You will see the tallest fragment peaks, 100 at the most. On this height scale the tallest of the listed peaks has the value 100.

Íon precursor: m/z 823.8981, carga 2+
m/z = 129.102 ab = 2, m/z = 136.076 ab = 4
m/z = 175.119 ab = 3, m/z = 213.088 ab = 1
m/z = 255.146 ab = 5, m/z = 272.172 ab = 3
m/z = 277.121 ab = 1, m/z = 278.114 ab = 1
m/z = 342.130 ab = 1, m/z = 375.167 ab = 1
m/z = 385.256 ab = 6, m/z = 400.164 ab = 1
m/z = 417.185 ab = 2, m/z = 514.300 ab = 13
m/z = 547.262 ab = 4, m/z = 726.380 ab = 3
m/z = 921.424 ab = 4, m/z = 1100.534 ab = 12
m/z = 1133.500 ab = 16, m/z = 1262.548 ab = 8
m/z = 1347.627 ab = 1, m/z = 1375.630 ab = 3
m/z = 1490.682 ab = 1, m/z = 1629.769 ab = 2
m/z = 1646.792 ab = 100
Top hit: [Acetyl]-AYNRPYNPDELPR
Certainty: 99%
Modified residues: acetylation on the N-terminus | Explained intensity: 96% | Cleavages seen: 7 of 12 | Measured neutral mass: 1645.782 Da
Assigned peaks: 175.12 [y1], 272.17 [y2], 385.26 [y3], 514.30 [y4], 726.38 [y6], 1100.53 [y9], 277.12 [b2], 547.26 [b4], 921.42 [b7], 1133.50 [b9], 1262.55 [b10], 1375.63 [b11], 255.15 [y2-NH3], 1347.63 [a11], 1646.79 [prec], 213.09 [int PD], 278.11 [int YN], 342.13 [int PDE], 375.17 [int PYN], 136.08 [imm. Y]

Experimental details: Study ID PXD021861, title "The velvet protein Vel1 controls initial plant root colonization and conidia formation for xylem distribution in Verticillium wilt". organism=Verticillium dahliae JR2. Proteins were cut into peptides with trypsin. Analysis was carried out on Q Exactive HF. Where isotope peaks gave a fragment's charge, it was converted to its singly charged m/z.